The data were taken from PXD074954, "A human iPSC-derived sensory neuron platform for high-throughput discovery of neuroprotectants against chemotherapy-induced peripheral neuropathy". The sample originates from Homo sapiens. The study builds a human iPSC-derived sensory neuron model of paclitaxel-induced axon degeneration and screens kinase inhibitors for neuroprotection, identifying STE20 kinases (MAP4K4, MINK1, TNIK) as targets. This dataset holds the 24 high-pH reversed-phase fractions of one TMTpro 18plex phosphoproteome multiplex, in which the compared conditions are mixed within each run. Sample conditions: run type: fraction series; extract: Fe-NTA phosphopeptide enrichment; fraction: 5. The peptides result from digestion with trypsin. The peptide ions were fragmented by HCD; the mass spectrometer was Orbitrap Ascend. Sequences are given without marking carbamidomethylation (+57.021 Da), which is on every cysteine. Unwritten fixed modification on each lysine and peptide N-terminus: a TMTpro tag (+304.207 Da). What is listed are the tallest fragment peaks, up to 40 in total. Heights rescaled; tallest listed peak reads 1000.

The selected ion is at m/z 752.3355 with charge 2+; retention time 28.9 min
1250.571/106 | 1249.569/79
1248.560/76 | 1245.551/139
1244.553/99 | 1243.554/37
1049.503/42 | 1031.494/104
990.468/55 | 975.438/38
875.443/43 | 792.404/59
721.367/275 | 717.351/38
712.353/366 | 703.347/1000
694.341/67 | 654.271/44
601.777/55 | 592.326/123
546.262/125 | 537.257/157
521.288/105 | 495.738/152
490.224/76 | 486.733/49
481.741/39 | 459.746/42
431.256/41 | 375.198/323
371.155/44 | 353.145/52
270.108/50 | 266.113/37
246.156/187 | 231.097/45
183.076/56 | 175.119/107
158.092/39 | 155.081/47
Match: GS(ph)EENLDEAR (99%)
Chemical formula: C51[13C]7H96N15[15N]2O27P
Precursor error: -0.7 ppm
Intensity explained: 42%
Bond coverage: 6 of 9
Residues the ladder does not order: G1-S2, N5-L6
Ions assigned: 175.119 -> y1 +R; 246.156 -> y2 +A; 375.198 -> y3 +E; 490.224 -> y4 +D; 717.351 -> y6 +NL; 975.438 -> y8 +EE; 158.092 -> y1-NH3; 431.256 -> b2-H3PO4; 1031.494 -> b7-H3PO4; 703.347 -> parent-H3PO4 2+